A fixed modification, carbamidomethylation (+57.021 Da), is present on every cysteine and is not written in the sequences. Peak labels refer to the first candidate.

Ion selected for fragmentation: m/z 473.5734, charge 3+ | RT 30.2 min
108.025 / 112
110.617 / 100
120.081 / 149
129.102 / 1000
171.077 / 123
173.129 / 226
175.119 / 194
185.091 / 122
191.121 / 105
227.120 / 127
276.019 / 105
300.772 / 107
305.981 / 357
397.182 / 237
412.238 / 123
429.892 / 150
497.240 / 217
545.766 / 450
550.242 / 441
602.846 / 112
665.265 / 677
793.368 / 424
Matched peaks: 175.119 is y1; 550.242 is y4; 665.265 is y5; 793.368 is y6; 397.182 is y6^2; 497.240 is y8^2; 545.766 is y9^2; 185.091 is int PS
What it could be:
1) QSLPSLKDSCQR (prob. 99%)
Mods: only the fixed ones
Error: +0.0 ppm
Explained intensity: 49%
Backbone bonds with an ion: 6 of 11
From protein: Utrophin (UTRN, P46939)
Location: 832-843
Measured neutral mass: 1417.698 Da
Order taken from the database: Q1-L3, S5-L6, S9-Q11

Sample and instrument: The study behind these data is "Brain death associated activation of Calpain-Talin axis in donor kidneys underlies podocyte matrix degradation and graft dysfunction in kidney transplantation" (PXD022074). Origin (species): Homo sapiens. Sample conditions: run type: fraction series; material: kidney cortex biopsy, pooled; fraction: gel slice 03. The proteins had been digested by trypsin. The mass spectrometer was Q Exactive HF.